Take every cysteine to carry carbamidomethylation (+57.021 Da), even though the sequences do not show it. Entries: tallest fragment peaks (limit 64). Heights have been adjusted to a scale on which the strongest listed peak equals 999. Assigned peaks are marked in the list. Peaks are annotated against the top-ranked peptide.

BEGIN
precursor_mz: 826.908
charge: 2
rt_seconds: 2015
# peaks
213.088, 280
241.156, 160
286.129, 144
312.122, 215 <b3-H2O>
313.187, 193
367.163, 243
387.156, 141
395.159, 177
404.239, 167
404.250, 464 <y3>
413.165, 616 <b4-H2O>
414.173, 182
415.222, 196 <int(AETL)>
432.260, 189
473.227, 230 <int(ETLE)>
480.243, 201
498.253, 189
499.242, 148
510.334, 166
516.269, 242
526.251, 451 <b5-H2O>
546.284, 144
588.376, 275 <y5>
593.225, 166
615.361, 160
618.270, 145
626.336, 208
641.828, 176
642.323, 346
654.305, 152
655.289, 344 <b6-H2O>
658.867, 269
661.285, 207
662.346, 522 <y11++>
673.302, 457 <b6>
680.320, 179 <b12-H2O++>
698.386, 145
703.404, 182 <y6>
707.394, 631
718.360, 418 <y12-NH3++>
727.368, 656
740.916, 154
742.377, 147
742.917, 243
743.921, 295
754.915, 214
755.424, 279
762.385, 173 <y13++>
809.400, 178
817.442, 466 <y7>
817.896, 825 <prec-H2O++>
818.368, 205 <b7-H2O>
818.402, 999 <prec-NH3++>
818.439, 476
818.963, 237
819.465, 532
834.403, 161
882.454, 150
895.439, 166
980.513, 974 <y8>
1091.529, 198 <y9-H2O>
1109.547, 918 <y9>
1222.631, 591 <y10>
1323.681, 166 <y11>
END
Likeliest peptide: EAETLEYNDALKEK, very strong, 99%
Modified residues: none
Theoretical neutral mass: 1651.7941 Da
Explained intensity: 52%

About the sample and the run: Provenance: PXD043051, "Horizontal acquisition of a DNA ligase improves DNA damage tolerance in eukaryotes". Organism of origin: Adineta vaga. Experimental condition: material: whole animal soluble protein extract. Protein cleavage by trypsin. The peptides were measured on timsTOF Pro.